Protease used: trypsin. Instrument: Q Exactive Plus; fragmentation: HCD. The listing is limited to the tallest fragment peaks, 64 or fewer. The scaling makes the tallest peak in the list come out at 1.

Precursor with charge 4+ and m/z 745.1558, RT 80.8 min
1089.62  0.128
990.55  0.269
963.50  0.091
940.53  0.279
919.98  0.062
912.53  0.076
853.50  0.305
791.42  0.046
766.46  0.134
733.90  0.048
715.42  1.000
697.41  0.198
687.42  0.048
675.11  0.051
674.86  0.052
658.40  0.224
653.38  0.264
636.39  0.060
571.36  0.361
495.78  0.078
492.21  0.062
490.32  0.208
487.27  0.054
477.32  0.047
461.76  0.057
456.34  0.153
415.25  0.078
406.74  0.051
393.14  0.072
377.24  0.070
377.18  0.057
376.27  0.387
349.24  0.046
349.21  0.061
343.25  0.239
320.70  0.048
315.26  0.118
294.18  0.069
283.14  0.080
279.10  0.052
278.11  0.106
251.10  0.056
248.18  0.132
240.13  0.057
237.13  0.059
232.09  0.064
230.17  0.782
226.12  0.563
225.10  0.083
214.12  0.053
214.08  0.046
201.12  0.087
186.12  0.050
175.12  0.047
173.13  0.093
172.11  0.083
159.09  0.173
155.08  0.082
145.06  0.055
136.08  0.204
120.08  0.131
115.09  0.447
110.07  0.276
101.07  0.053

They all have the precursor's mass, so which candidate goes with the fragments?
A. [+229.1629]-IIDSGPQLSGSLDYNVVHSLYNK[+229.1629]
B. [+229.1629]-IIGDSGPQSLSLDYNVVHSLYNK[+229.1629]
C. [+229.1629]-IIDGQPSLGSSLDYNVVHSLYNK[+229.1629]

Selected: A, [+229.1629]-IIDSGPQLSGSLDYNVVHSLYNK[+229.1629]. Matched b and y ions by option: 14 for A, 11 for B and 12 for C.

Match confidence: near certain, 99%
Peak annotations:
101.07 imm. Q
110.07 imm. H
136.08 imm. Y
145.06 int(SG)
155.08 int(GP)
173.13 int(LS-CO)
186.12 int(NV-CO)
201.12 int(LS)
214.08 int(SGS-H2O)
214.12 int(NV)
225.10 int(HS)
226.12 int(PQ)
230.17 cleaved tag
232.09 int(SGS)
237.13 int(VH)
251.10 int(DY-CO)
278.11 int(YN)
279.10 int(DY)
283.14 int(GPQ)
315.26 a1
343.25 b1
376.27 y1
377.18 int(YNV)
393.14 int(DYN)
456.34 b2
490.32 y2
492.21 int(DYNV)
495.78 y6^2+
571.36 b3
653.38 y3
658.40 b4
687.42 a5
697.41 b5-H2O
715.42 b5
766.46 y4
853.50 y5
912.53 a7
940.53 b7
990.55 y6
1089.62 y7